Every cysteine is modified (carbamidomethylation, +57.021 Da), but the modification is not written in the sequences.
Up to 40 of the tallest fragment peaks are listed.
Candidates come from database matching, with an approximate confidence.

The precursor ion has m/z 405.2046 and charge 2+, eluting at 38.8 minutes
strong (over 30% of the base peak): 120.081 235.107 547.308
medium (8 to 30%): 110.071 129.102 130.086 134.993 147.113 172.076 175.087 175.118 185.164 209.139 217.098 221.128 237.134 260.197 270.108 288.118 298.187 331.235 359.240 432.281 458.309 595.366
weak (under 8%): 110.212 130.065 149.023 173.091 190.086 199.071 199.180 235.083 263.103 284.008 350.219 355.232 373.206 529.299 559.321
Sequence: DFDTALK
Assignment confidence: fair, 80%
Alternative assignments: FDDTALK [speculative, 10%]
Neutral mass: 808.395 Da
Annotated peaks under the best match:
| m/z | ion |
|---|---|
| 147.113 | y1 |
| 260.197 | y2 |
| 331.235 | y3 |
| 432.281 | y4 |
| 547.308 | y5 |
| 263.103 | b2 |
| 129.102 | y1-H2O |
| 130.086 | y1-NH3 |
| 529.299 | y5-H2O |
| 235.107 | a2 |
| 173.091 | int(TA) |
| 270.108 | int(DTA-H2O) |
| 288.118 | int(DTA) |
| 120.081 | imm. F |

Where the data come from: Species sampled: Homo sapiens. The fragmentation method was HCD.